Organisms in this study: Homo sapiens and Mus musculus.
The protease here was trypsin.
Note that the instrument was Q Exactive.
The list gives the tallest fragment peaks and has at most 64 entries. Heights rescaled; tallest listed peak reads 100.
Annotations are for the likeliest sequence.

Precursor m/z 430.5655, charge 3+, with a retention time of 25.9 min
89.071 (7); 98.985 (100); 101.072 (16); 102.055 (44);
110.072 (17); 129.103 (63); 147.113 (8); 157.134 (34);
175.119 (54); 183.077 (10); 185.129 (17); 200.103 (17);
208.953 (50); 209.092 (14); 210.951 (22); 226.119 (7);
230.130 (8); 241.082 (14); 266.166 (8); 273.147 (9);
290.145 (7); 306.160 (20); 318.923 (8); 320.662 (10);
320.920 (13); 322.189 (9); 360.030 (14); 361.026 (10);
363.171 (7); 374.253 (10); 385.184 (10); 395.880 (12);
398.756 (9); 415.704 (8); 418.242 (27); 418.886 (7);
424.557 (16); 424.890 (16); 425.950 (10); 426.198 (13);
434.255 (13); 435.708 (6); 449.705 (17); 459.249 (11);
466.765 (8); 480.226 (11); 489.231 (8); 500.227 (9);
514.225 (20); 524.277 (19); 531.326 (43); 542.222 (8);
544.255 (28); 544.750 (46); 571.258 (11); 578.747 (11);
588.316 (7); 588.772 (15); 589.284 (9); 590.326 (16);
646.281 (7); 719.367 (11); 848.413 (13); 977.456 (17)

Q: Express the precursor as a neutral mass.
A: By the relation M = (m/z − 1.00728) × 3, M is 1288.675 Da.

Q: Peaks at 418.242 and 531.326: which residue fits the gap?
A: Spacing 113.084 -> leucine or isoleucine (L/I), residue mass 113.084.

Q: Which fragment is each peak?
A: 175.119 y1, 226.119 b2-NH3, 266.166 y4^2+, 290.145 y2, 418.242 y3, 424.890 p-NH3^3+, 466.765 y8^2+, 524.277 y9^2+, 531.326 y4, 542.222 b5-NH3, 646.281 b6

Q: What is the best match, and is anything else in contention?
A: NKDSNSIIKDR
Match confidence: 99%

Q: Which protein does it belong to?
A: Lymphoid-specific helicase (HELLS, Q9NRZ9, Homo sapiens), residues 176 to 186.

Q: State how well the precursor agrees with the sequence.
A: Using the theoretical m/z of 430.5651, one obtains an error of +0.9 ppm.